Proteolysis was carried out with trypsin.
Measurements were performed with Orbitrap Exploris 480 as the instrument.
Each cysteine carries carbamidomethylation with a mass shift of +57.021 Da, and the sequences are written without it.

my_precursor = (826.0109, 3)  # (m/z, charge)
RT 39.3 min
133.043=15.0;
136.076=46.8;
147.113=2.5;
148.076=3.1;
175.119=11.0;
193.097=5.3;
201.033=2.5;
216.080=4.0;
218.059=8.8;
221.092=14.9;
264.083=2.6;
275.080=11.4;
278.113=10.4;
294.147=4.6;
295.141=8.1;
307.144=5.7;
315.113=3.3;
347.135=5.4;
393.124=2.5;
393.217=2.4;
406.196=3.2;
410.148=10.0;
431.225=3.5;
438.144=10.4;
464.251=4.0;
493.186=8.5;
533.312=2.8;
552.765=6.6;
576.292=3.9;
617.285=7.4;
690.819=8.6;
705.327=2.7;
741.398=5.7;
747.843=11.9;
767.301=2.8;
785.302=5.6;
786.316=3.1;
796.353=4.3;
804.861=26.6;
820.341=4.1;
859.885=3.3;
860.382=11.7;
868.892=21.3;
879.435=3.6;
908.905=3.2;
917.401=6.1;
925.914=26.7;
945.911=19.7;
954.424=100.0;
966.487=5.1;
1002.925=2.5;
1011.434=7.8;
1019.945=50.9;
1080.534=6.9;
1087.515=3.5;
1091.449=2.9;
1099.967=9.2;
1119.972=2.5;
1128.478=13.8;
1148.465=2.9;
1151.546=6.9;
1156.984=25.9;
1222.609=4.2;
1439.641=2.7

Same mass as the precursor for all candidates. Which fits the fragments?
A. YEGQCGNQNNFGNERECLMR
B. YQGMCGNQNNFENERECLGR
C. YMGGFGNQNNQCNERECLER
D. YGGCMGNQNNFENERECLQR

Which one? D, YGGCMGNQNNFENERECLQR.

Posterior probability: 99%
Fragment assignments: 175.119 [y1], 576.292 [y4], 431.225 [y6²⁺], 552.765 [y8²⁺], 617.285 [y9²⁺], 690.819 [y10²⁺], 747.843 [y11²⁺], 804.861 [y12²⁺], 868.892 [y13²⁺], 925.914 [y14²⁺], 954.424 [y15²⁺], 1019.945 [y16²⁺], 1099.967 [y17²⁺], 1128.478 [y18²⁺], 1156.984 [y19²⁺], 221.092 [b2], 278.113 [b3], 438.144 [b4], 796.353 [y12-NH3²⁺], 859.885 [y13-H2O²⁺], 860.382 [y13-NH3²⁺], 917.401 [y14-NH3²⁺], 945.911 [y15-NH3²⁺], 1011.434 [y16-NH3²⁺], 1091.449 [y17-NH3²⁺], 1148.465 [y19-NH3²⁺], 193.097 [a2], 410.148 [a4], 820.341 [p-NH3³⁺], 218.059 [internal GC], 275.080 [internal GGC], 133.043 [C(cam) immonium], 136.076 [Y immonium]